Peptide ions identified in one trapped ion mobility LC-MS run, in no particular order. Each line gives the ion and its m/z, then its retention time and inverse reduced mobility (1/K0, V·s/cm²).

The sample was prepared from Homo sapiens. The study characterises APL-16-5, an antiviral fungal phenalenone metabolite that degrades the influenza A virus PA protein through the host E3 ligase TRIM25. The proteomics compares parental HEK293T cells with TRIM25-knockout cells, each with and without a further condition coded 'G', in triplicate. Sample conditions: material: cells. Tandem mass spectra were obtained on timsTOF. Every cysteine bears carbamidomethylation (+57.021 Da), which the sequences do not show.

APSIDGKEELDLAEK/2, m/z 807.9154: 33.1 min, 1/K0 1.087
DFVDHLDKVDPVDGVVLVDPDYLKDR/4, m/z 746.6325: 73.0 min, 1/K0 0.994
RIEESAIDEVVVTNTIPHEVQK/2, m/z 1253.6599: 48.6 min, 1/K0 1.333
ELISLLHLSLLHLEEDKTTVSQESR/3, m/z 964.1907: 76.3 min, 1/K0 1.104
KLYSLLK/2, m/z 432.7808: 26.5 min, 1/K0 0.807
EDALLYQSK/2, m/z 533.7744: 24.3 min, 1/K0 0.872
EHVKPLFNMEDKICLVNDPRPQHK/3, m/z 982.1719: 40.4 min, 1/K0 1.142
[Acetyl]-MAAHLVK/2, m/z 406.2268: 12.4 min, 1/K0 0.782
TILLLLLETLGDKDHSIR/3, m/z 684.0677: 86.0 min, 1/K0 0.971
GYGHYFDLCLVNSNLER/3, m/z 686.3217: 61.4 min, 1/K0 0.870
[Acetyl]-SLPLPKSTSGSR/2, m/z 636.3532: 49.0 min, 1/K0 0.965
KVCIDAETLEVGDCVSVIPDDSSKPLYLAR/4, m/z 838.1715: 65.4 min, 1/K0 1.062
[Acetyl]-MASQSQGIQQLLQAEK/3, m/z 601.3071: 54.3 min, 1/K0 0.904
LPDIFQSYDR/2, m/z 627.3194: 58.0 min, 1/K0 0.932
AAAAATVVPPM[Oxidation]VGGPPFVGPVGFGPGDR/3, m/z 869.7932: 81.7 min, 1/K0 0.963
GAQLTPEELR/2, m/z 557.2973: 28.2 min, 1/K0 0.905
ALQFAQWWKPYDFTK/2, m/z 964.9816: 75.7 min, 1/K0 1.216
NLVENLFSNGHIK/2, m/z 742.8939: 55.3 min, 1/K0 1.019
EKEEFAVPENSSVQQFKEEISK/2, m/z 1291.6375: 47.5 min, 1/K0 1.339
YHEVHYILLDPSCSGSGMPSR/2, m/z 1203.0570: 43.7 min, 1/K0 1.272
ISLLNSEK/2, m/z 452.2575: 27.6 min, 1/K0 0.824
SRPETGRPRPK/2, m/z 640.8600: 3.5 min, 1/K0 0.977
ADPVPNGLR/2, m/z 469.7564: 16.9 min, 1/K0 0.844
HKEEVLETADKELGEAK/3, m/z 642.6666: 22.7 min, 1/K0 0.942
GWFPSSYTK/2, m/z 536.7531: 43.8 min, 1/K0 0.890
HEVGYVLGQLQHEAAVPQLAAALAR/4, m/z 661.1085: 72.7 min, 1/K0 0.973
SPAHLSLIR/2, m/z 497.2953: 24.7 min, 1/K0 0.855
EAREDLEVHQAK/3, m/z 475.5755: 7.5 min, 1/K0 0.795
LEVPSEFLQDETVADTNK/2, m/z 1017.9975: 61.6 min, 1/K0 1.190
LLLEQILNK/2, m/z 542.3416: 65.4 min, 1/K0 0.902
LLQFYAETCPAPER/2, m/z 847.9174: 49.3 min, 1/K0 1.091
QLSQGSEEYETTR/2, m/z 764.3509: 12.6 min, 1/K0 1.012
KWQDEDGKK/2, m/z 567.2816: 6.4 min, 1/K0 0.868
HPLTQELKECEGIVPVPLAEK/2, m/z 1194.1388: 51.2 min, 1/K0 1.321
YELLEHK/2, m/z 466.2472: 17.2 min, 1/K0 0.826
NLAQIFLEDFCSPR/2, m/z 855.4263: 84.9 min, 1/K0 1.098
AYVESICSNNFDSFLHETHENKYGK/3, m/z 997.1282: 48.1 min, 1/K0 1.064
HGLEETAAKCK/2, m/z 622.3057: 9.5 min, 1/K0 0.939
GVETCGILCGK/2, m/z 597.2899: 29.2 min, 1/K0 0.921
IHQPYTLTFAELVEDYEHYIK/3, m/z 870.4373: 83.9 min, 1/K0 1.057
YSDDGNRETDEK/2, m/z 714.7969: 6.6 min, 1/K0 0.970
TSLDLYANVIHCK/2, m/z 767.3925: 46.5 min, 1/K0 1.099
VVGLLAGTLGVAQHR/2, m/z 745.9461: 52.0 min, 1/K0 1.093
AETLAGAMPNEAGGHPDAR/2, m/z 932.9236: 24.0 min, 1/K0 1.139
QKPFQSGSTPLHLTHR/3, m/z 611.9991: 17.6 min, 1/K0 0.943
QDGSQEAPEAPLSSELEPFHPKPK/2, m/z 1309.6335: 44.0 min, 1/K0 1.333
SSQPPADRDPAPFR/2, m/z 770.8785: 17.3 min, 1/K0 0.999
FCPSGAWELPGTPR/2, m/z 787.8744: 56.5 min, 1/K0 1.006
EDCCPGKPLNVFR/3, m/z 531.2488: 31.8 min, 1/K0 0.804
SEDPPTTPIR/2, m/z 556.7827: 17.6 min, 1/K0 0.875
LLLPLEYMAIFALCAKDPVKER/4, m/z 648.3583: 89.4 min, 1/K0 0.911
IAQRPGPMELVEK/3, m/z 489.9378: 30.3 min, 1/K0 0.763
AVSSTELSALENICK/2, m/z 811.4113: 53.4 min, 1/K0 1.077
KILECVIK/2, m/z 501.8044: 23.8 min, 1/K0 0.868
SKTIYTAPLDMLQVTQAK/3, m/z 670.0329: 59.7 min, 1/K0 0.935
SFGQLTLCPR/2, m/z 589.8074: 45.1 min, 1/K0 0.919
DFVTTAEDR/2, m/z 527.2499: 24.6 min, 1/K0 0.861
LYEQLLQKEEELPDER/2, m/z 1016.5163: 47.8 min, 1/K0 1.206
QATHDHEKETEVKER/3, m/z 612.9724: 5.1 min, 1/K0 0.874